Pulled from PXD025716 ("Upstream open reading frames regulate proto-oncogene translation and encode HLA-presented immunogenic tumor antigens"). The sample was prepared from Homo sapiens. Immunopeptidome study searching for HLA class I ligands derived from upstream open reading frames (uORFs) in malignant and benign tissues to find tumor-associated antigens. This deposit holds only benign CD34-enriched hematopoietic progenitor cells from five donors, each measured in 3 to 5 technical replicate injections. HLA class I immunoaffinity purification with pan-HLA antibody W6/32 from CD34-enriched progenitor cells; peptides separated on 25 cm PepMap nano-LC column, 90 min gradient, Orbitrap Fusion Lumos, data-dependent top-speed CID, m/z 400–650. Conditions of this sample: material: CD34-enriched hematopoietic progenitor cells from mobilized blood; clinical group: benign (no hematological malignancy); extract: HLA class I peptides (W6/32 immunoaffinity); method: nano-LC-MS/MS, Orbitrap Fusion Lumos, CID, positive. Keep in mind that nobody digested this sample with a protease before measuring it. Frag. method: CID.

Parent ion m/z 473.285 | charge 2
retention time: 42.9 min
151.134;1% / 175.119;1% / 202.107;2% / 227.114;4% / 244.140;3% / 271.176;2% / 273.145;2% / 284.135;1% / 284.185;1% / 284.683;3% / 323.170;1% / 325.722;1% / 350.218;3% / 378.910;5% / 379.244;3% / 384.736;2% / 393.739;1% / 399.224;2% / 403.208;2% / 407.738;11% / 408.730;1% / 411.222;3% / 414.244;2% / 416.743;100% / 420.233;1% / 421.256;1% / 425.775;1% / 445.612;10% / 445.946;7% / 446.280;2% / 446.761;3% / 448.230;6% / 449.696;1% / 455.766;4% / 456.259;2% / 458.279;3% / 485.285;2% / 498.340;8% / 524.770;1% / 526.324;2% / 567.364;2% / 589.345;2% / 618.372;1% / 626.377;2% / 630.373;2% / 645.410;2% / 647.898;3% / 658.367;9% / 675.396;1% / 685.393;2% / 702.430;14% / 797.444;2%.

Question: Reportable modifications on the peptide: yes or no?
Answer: No reportable modification.

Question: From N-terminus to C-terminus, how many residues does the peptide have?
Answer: 8 residues long.

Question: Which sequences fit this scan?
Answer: SRGFPLRL (high)

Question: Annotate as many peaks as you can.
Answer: 227.114 is b2-NH3 | 244.140 is b2 | 271.176 is y2-NH3 | 273.145 is b5^2 | 284.135 is b3-NH3 | 399.224 is b7-NH3^2 | 407.738 is b7^2 | 420.233 is a4 | 421.256 is y7-NH3^2 | 448.230 is b4 | 498.340 is y4 | 630.373 is a6 | 645.410 is y5 | 658.367 is b6 | 702.430 is y6 | 797.444 is b7-NH3

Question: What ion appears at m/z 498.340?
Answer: m/z 498.340 is labelled y4, which refers to the last 4 residues (PLRL), charge 1+.

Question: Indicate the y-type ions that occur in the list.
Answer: y4, y5 and y6.